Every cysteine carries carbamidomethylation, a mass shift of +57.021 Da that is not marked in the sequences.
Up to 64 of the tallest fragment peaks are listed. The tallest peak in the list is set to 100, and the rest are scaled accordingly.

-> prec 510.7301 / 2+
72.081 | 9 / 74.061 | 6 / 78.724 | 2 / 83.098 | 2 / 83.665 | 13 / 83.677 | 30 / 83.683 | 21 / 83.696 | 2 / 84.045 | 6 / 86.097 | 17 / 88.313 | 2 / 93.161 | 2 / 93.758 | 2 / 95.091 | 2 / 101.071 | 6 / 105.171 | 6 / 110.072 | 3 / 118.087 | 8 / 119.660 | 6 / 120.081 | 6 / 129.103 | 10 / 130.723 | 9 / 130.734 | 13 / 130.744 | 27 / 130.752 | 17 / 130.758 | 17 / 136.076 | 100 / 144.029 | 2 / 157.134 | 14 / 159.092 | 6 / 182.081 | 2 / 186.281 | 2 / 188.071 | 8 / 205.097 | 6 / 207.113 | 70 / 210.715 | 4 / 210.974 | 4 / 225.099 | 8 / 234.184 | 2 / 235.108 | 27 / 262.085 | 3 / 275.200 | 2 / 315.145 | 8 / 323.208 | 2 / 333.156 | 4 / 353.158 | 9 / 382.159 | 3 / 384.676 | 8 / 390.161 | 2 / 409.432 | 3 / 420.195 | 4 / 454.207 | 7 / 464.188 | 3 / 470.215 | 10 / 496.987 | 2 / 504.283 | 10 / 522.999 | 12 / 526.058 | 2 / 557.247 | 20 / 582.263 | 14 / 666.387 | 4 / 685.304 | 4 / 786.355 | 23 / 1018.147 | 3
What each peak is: Y immonium 136.076 | a2 207.113 | b2 235.108 | y6 786.355 | y4 557.247 | y3 470.215 | int QSH 353.158 | y2-H2O 315.145 | y6-H2O++ 384.676 | int SH 225.099 | int TQSH 454.207 | y1 205.097 | Q immonium 101.071 | W immonium 159.092 | T immonium 74.061 | Q-NH3 immonium 84.045 | y2 333.156 | y7-H2O++ 420.195 | y5 685.304 | H immonium 110.072
Leading candidate: YATQSHQW (prob. 99%)
Molecular formula: C46H61N13O14
Theoretical neutral mass: 1019.4461 Da
Error: -0.4 ppm
Matched intensity: 50%
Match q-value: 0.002
Source protein: Metastasis-associated protein MTA3 (MTA3, Q9BTC8)
Position in protein: 383-390
Organism: Homo sapiens
Measured neutral mass: 1019.446 Da
Order not shown by the fragments: Y1-A2

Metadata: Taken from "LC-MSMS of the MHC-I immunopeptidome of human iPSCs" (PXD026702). The sample was prepared from Homo sapiens. The study profiles MHC class I-presented peptides of human induced pluripotent stem cells to find pluripotency-associated peptides that could serve as shared tumor-specific antigens. Three iPSC lines were analysed either untreated or after interferon gamma treatment to raise MHC-I levels, each in two technical injections. No protease was used to prepare these peptides. Analysis was carried out on Q Exactive HF.